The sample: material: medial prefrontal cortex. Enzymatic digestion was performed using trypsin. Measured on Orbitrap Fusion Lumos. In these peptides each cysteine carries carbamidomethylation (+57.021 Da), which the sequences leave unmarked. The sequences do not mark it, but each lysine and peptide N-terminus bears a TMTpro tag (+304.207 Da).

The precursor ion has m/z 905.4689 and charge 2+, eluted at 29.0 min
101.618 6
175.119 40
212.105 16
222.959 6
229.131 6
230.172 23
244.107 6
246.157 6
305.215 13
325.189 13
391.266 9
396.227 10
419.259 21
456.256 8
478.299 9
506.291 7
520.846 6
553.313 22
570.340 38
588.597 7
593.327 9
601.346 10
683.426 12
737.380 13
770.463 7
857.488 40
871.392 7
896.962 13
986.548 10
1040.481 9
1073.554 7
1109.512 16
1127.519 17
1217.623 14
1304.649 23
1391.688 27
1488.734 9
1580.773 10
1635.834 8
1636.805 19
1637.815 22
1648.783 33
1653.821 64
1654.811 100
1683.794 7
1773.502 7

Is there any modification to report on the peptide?
No, none.

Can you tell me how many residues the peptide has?
Number of residues: 15.

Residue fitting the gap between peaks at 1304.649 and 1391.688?
The residue mass of serine (S) is 87.032, which matches the gap of 87.039.

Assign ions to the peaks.
  175.12 y1
  212.11 int. PN
  229.13 y2-NH3
  246.16 y2
  305.22 intact tag
  325.19 int. LPN
  391.27 a1
  396.23 int. PNLA
  419.26 b1
  456.26 y4-NH3
  478.30 a2
  506.29 b2
  553.31 y5-NH3
  570.34 y5
  593.33 b3
  683.43 y6
  737.38 b5
  770.46 y7
  857.49 y8
  896.96 precursor-NH3^2
  986.55 y9
  1040.48 b8
  1073.55 y10
  1109.51 b9-H2O
  1127.52 b9
  1217.62 y12
  1304.65 y13
  1391.69 y14
  1635.83 b14

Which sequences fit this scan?
NSSGSSESSLPNLAR - confident

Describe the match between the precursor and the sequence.
Expected m/z 905.4667; deviation +2.4 ppm.

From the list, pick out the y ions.
y1, y2, y5, y6, y7, y8, y9, y10, y12, y13 and y14.